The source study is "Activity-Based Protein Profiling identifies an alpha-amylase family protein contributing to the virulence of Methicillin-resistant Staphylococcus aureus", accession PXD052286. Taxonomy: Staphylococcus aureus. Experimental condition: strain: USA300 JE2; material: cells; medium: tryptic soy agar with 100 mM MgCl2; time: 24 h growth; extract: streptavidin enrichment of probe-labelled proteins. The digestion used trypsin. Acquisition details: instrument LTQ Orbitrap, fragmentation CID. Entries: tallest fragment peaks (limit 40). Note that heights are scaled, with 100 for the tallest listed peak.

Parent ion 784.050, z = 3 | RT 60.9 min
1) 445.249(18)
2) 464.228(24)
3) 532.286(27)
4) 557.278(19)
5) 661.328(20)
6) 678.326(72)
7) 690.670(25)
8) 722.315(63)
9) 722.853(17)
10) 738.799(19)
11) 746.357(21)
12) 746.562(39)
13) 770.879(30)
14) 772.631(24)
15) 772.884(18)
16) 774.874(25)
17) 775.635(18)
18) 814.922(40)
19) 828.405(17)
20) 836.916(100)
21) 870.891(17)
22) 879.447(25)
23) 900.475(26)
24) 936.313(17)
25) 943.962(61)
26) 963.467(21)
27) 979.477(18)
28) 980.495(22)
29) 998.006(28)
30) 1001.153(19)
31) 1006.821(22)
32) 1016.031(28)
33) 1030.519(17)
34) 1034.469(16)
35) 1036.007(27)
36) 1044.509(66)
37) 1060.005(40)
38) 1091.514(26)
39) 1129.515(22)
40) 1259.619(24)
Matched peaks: y4 = 464.228 | y6 = 722.315 | y8 = 963.467 | y9 = 1091.514 | y14^2 = 836.916 | y18^2 = 1044.509 | b6 = 678.326 | y14-17^2 = 828.405 | y18-17^2 = 1036.007 | b10-17 = 1129.515
Putative peptide: VYPNGFPEELIQQIEEMTGR 90%
Theoretical neutral mass: 2349.1311 Da; Share of listed intensity explained: 37%; Cleavages seen: 6 of 19; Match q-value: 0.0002; Protein: Phosphopentomutase (deoB, P63925); Residues: 103-122; Protein's organism: Staphylococcus aureus; Measured neutral mass: 2349.128 Da